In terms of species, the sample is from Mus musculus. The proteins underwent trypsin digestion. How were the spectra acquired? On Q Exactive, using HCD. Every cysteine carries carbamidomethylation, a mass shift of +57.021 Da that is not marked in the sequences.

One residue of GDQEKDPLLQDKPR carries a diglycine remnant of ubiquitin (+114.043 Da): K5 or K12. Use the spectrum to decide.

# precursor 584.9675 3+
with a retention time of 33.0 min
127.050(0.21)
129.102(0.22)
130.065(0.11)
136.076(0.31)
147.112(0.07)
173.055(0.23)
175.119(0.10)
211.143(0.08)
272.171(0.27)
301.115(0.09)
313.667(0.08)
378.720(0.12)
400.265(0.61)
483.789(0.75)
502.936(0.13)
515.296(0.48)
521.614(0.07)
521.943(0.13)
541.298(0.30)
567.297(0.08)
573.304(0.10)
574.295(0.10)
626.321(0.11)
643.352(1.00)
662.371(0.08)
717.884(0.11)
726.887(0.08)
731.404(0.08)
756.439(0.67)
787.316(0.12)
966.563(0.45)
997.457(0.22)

The modified site is K5, giving GDQEK(gg)DPLLQDKPR. y8++ at 483.789, y5 at 643.352 and y6 at 756.439 can be explained by K5 but not by K12.

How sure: 99%
Explained peaks: 173.055 (b2), 175.119 (y1), 211.143 (int PL), 272.171 (y2), 301.115 (b3), 313.667 (y5-NH3++), 378.720 (y6++), 400.265 (y3), 483.789 (y8++), 515.296 (y4), 541.298 (y9++), 626.321 (y5-NH3), 643.352 (y5), 662.371 (y10++), 717.884 (y11-H2O++), 726.887 (y11++), 756.439 (y6), 787.316 (b6), 966.563 (y8), 997.457 (b8)